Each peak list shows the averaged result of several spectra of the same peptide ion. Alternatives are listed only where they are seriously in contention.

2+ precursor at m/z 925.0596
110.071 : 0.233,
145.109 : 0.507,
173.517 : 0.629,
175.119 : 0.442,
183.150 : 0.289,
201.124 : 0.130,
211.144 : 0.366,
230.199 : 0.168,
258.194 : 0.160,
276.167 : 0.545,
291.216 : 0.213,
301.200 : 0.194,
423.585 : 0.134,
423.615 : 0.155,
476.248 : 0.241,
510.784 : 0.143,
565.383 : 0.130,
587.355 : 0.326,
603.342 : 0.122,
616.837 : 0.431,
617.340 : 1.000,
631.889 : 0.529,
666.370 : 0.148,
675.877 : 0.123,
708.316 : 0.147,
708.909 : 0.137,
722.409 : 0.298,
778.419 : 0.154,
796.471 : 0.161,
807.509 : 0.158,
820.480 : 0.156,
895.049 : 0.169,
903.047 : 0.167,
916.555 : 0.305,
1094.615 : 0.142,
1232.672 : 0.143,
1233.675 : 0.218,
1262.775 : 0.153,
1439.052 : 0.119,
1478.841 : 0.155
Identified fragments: 276.17 -> y2, 631.89 -> y8++, 145.11 -> tag ion, 175.12 -> y1, 587.36 -> b4, 916.56 -> p-NH3++, 476.25 -> y4, 230.20 -> a1, 796.47 -> y11++, 258.19 -> b1, 1478.84 -> y10, 1262.78 -> y8
Assignment: (itraq4)-ILTDK(itraq4)LK(itraq4)EAETR (high, 99%)
Modified residues: an iTRAQ 4-plex tag on the N-terminus, an iTRAQ 4-plex tag on K5 and an iTRAQ 4-plex tag on K7; Formula: C73[13C]9H145N20[15N]3O24; Monoisotopic mass: 1848.1046 Da; Explained intensity: 36%

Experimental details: Sample: Plasmodium falciparum. Which fragmentation method? HCD.